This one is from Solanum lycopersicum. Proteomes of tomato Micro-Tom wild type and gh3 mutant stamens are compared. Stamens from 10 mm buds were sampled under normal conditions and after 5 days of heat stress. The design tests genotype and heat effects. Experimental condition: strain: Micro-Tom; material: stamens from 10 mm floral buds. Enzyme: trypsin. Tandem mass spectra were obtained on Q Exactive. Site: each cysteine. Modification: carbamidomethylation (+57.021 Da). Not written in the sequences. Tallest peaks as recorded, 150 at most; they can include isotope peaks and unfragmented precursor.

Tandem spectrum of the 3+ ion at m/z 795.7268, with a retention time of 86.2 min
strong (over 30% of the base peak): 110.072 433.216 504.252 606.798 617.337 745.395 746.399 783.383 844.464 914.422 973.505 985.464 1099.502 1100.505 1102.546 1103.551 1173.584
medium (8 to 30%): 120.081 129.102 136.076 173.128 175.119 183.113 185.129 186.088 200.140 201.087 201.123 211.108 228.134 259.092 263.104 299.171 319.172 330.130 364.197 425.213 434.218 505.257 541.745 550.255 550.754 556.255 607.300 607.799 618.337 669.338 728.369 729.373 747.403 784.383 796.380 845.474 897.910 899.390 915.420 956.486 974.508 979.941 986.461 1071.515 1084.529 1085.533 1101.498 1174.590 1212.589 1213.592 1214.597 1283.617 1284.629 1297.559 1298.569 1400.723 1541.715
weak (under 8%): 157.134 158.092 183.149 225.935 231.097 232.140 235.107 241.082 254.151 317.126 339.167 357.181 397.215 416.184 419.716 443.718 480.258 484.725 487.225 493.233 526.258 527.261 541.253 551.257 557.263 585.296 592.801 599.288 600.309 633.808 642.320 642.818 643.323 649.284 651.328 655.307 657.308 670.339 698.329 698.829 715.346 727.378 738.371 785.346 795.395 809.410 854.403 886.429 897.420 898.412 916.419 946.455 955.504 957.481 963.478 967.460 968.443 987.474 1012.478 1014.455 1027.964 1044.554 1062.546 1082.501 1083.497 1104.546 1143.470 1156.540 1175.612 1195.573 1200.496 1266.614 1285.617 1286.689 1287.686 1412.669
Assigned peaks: 175.12 y1; 232.14 y2; 319.17 y3; 433.22 y4; 504.25 y5; 617.34 y6; 745.40 y7; 844.46 y8; 973.51 y9; 1102.55 y10; 1173.58 y11; 1400.72 y13; 201.12 b2; 425.21 b4; 556.26 b5; 669.34 b6; 783.38 b7; 914.42 b8; 985.46 b9; 493.23 b9^2; 1099.50 b10; 550.26 b10^2; 1212.59 b11; 606.80 b11^2; 1283.62 b12; 642.32 b12^2; 1412.67 b13; 1541.72 b14; 158.09 y1-17; 416.18 y4-17; 487.23 y5-17; 600.31 y6-17; 727.38 y7-18; 728.37 y7-17; 364.20 y7-18^2; 955.50 y9-18; 956.49 y9-17; 1084.53 y10-18; 183.11 b2-18; 651.33 b6-18; 968.44 b9-17; 484.73 b9-17^2; 541.25 b10-18^2; 541.75 b10-17^2; 1195.57 b11-17; 633.81 b12-17^2; 698.33 b13-17^2; 173.13 a2; 886.43 a8; 157.13 int LA-28; 185.13 int LA; 186.09 int AN; 200.14 int LN-28; 201.09 int AE; 228.13 int LN; 231.10 int EE-28; 241.08 int EE-18; 259.09 int EE; 299.17 int ANL; 317.13 int NMA; 330.13 int AEE; 110.07 imm. H; 434.22 y4 M+1; 505.26 y5 M+1; 550.75 b10^2 M+1; 551.26 b10^2 M+2; 557.26 b5 M+1; 607.30 b11^2 M+1; 607.80 b11^2 M+2; 618.34 y6 M+1; 642.82 b12^2 M+1; 643.32 b12^2 M+2; 670.34 b6 M+1; 698.83 b13-17^2 M+1; 729.37 y7-17 M+1; 746.40 y7 M+1; 747.40 y7 M+2; 784.38 b7 M+1; 845.47 y8 M+1; 915.42 b8 M+1; 916.42 b8 M+2; 974.51 y9 M+1; 986.46 b9 M+1; 1085.53 y10-18 M+1; 1100.51 b10 M+1; 1103.55 y10 M+1; 1104.55 y10 M+2; 1174.59 y11 M+1; 1213.59 b11 M+1; 1214.60 b11 M+2; 1284.63 b12 M+1
Suggested sequence: SISHMLNMANLAEEVQIANSGR
ID confidence: 99%
Modified residues: none | Molecular formula: C98H165N31O34S2 | Calculated mass: 2384.1577 Da | Precursor mass error: +0.4 ppm | Source protein: Phosphoenolpyruvate carboxylase (ppc2, A0A3Q7HGM6) | Position in protein: 97-118 | Organism: Solanum lycopersicum | Observed mass: 2384.159 Da | Order not shown by the fragments: S1-I2, S3-H4
Probably co-isolated: FDLPPPYILHTDCPHYWNYHLPGETEEEYSTR [z=5] - 263.10 b2; 526.26 y4; 655.31 y5; 1200.50 y10; 1297.56 y11